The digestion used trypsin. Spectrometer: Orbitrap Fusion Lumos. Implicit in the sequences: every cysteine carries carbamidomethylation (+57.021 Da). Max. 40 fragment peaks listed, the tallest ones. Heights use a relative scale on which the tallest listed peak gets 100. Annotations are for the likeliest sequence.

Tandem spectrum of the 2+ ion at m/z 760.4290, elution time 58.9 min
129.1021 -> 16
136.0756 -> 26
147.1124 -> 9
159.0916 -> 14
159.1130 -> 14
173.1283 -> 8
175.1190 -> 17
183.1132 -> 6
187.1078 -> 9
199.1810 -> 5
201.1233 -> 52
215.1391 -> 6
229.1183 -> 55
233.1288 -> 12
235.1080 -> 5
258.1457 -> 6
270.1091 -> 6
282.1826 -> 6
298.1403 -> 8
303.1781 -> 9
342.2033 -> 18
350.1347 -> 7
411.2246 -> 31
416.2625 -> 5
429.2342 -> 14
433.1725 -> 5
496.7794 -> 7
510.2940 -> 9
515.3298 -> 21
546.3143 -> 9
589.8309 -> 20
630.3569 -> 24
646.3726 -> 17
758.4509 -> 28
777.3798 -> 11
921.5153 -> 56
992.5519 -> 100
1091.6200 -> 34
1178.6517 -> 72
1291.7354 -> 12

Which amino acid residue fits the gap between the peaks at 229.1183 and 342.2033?
Difference 113.0850, in line with leucine or isoleucine (L/I) (residue mass 113.0841).

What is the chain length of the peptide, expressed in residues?
A total of 14 residues.

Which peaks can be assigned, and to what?
175.1190 y1+ +R | 303.1781 y3+ +GA | 416.2625 y4+ +I | 515.3298 y5+ +V | 630.3569 y6+ +N[Deamidated] | 758.4509 y7+ +K | 921.5153 y8+ +Y | 992.5519 y9+ +A | 496.7794 y9++ | 1091.6200 y10+ +V | 546.3143 y10++ | 1178.6517 y11+ +S | 589.8309 y11++ | 1291.7354 y12+ +L | 646.3726 y12++ | 229.1183 b2+ +N[Deamidated]L | 342.2033 b3+ +L | 429.2342 b4+ +S | 411.2246 b4-H2O+ | 510.2940 b5-H2O+ | 201.1233 a2+ | 159.1130 internal-SV-CO | 187.1078 internal-SV | 235.1080 internal-AY | 258.1457 internal-SVA | 136.0756 Y immonium

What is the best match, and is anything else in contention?
N[Deamidated]LLSVAYKN[Deamidated]VIGAR [0.98]

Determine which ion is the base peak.
Ion y9+ is the peak at m/z 992.5519: the last 9 residues (AYKNVIGAR), charge 1+.

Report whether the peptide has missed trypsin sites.
1 in total, after K8.

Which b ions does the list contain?
b2, b3 and b4.

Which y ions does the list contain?
y1, y3, y4, y5, y6, y7, y8, y9, y10, y11 and y12.